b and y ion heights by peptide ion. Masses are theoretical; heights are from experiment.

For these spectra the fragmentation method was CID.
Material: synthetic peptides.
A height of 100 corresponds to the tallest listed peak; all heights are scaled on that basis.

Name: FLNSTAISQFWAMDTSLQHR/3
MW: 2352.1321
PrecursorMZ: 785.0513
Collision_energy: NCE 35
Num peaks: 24
261.160 6 b2
375.203 5 b3
462.235 2 b4
529.756 1 y9++
553.320 1 y4
563.282 4 b5
622.796 2 y10++
634.320 6 b6
696.330 5 y11++
741.400 6 y6
747.404 4 b7
760.359 7 y12++
803.875 41 y13++
856.427 2 y7
860.417 52 y14++
895.936 60 y15++
946.460 29 y16++
962.494 2 b9
989.976 29 y17++
1046.997 100 y18++
1058.505 2 y9
1090.017 1 b19++
1103.539 3 y19++
1109.563 2 b10

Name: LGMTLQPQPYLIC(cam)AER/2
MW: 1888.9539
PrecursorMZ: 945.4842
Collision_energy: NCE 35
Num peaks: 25
375.199 2 y3
403.201 2 b4
511.260 1 y8++
516.285 3 b5
535.229 10 y4
623.816 3 y10++
644.344 13 b6
648.313 4 y5
687.845 3 y11++
741.396 1 b7
761.397 3 y6
860.431 1 y14++
869.455 7 b8
888.942 3 y15++
924.461 3 y7
1021.514 15 y8
1129.571 2 b10
1149.572 2 y9
1242.655 2 b11
1246.625 100 y10
1355.739 4 b12
1374.683 15 y11
1487.767 3 y12
1515.770 2 b13
1715.849 2 b15

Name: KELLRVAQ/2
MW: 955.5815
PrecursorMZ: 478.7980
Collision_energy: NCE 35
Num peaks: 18
147.076 7 y1
218.114 5 y2
242.660 1 b4++
258.145 6 b2
317.182 2 y3
320.711 4 b5++
350.229 2 y6++
371.229 7 b3
405.763 19 b7++
414.751 4 y7++
473.283 14 y4
484.313 2 b4
586.367 30 y5
640.414 7 b5
699.451 85 y6
739.482 5 b6
810.520 26 b7
828.494 100 y7

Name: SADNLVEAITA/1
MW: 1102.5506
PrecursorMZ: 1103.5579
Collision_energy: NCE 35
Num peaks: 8
600.299 3 b6
603.335 1 y6
716.419 3 y7
729.341 5 b7
800.378 21 b8
830.462 1 y8
913.463 100 b9
1014.510 53 b10

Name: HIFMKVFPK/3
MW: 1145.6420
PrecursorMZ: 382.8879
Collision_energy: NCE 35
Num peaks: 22
147.113 15 y1
199.613 3 b3++
244.166 41 y2
245.655 14 y4++
251.150 32 b2
265.133 3 b4++
309.702 14 y5++
329.181 4 b5++
375.223 3 y6++
391.234 25 y3
398.219 19 b3
448.757 21 y7++
452.249 42 b7++
490.302 46 y4
500.775 48 b8++
505.299 100 y8++
529.259 33 b4
618.397 11 y5
657.354 12 b5
749.438 3 y6
756.423 2 b6
903.491 3 b7

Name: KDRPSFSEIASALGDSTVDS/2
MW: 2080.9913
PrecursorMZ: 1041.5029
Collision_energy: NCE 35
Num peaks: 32
400.230 2 b3
508.225 2 y5
566.293 2 b10++
623.252 1 y6
645.328 3 b12++
680.273 3 y7
701.870 4 b13++
730.381 2 b14++
731.383 4 b6
787.894 32 b15++
793.357 5 y8
818.416 2 b7
831.410 2 b16++
864.395 6 y9
881.934 6 b17++
919.942 2 y18++
931.468 24 b18++
947.458 11 b8
951.427 4 y10
977.455 5 y19++
988.982 100 b19++
1022.464 3 y11
1060.542 11 b9
1131.579 16 b10
1135.548 2 y12
1218.611 5 b11
1289.648 12 b12
1402.733 19 b13
1459.754 3 b14
1574.781 9 b15
1682.776 2 y17
1838.877 3 y18

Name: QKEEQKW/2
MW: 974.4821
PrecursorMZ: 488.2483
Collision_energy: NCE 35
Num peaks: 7
205.097 62 y1
333.192 50 y2
386.203 31 b3
461.251 81 y3
515.246 100 b4
643.305 75 b5
771.400 88 b6

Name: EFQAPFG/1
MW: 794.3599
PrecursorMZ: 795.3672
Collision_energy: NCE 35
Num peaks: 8
277.118 2 b2
320.160 96 y3
391.198 30 y4
405.177 22 b3
476.214 100 b4
519.256 13 y5
573.267 8 b5
720.335 29 b6

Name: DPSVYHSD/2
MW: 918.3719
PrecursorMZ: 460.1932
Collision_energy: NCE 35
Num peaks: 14
213.087 32 b2
221.077 11 y2
300.119 16 b3
354.153 22 y6++
358.136 10 y3
393.674 28 b7++
399.187 21 b4
402.680 36 y7++
521.199 100 y4
562.251 5 b5
620.267 29 y5
699.310 7 b6
707.299 47 y6
786.342 1 b7

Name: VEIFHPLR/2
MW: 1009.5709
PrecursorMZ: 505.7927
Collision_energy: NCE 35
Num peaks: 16
175.119 5 y1
229.118 46 b2
261.661 20 y4++
288.203 2 y2
335.195 10 y5++
342.202 20 b3
385.256 74 y3
391.737 100 y6++
456.259 28 y7++
489.271 8 b4
522.315 63 y4
626.330 36 b5
669.383 67 y5
782.467 47 y6
836.466 6 b7
911.510 2 y7